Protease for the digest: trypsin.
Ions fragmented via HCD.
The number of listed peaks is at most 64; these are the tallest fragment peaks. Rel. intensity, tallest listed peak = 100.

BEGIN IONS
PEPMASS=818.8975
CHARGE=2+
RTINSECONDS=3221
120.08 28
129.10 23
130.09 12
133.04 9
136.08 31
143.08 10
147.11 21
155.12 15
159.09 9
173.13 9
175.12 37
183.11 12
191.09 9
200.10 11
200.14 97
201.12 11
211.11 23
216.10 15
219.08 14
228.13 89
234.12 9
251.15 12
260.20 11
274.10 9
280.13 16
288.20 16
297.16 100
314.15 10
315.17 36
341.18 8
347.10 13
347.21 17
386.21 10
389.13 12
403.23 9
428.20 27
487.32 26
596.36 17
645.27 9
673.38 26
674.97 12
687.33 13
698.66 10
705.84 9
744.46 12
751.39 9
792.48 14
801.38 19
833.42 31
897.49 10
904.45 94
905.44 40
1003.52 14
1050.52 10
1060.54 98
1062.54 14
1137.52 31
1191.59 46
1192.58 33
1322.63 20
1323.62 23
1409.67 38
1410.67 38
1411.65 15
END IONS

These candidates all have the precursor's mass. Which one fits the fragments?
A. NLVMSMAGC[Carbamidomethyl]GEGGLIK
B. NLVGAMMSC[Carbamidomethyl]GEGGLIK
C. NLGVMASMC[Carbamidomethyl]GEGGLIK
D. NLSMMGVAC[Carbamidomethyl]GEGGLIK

Answer: D
Matched ions (b and y): 7 for A, 7 for B, 7 for C and 12 for D.

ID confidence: near certain, 99%
Marked peaks: y(1)-H2O = 129.10; y(1)-NH3 = 130.09; imm. C(cam) = 133.04; y(1) = 147.11; LS-CO internal = 173.13; LS-H2O internal = 183.11; SM-CO internal = 191.09; a(2) = 200.14; LS internal = 201.12; b(2)-NH3 = 211.11; SM internal = 219.08; b(2) = 228.13; y(2) = 260.20; b(3)-H2O = 297.16; b(3) = 315.17; C[Carbamidomethyl]GE internal = 347.10; b(4)-H2O = 428.20; y(5) = 487.32; y(7) = 673.38; y(8) = 833.42; y(9) = 904.45; y(10) = 1003.52; y(11) = 1060.54; y(12) = 1191.59; y(13) = 1322.63; y(13) 13C = 1323.62